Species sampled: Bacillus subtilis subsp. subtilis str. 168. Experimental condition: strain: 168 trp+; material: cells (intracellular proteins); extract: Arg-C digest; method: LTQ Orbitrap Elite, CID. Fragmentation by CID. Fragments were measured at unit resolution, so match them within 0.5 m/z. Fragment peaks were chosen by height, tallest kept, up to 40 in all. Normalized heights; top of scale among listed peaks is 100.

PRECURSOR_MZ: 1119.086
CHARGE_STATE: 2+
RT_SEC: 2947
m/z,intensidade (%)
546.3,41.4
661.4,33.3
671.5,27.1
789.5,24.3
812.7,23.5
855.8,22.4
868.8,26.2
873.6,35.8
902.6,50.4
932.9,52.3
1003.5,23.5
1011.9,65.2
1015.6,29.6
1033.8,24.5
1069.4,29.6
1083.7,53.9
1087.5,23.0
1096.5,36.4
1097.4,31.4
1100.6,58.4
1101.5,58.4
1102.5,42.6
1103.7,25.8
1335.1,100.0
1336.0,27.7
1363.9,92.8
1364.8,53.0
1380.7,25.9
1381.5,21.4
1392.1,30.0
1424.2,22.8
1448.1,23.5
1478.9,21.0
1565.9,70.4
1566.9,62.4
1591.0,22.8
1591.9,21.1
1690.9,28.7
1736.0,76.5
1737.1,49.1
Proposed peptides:
1. TLSAKGISDFNSILKDIEER picked at isotope +1 (prob. 95%)
2. TLSAKGISDFN[+0.9840]SILKDIEER (prob. 5%)
Deamidation and a 13C precursor both add about 1 Da.
Molecular formula: C97H162N26O34 | Cleavages seen: 11 of 19 | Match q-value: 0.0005 | Protein match: Enoyl-[acyl-carrier-protein] reductase [NADH] FabI (fabI, P54616) | Residues: 196-215 | Species: Bacillus subtilis | Stretches of unproven order: T1-L2, S3-A4, G6-I7, F10-S12, I17-R20
Marked peaks for the leading candidate:
y4 546.3
y5 +D 661.4
y6 +K 789.5
y7 +L 902.6
y8 +I 1015.6
y11 +FNS 1363.9
y12 +D 1478.9
y13 +S 1565.9
y15 +GI 1736.0
y15++ 868.8
y16++ +K 932.9
y18++ +SA 1011.9
b7 671.5
b9 +SD 873.6
b16 1690.9
y11 iso1 1364.8
y13 iso1 1566.9
y15 iso1 1737.1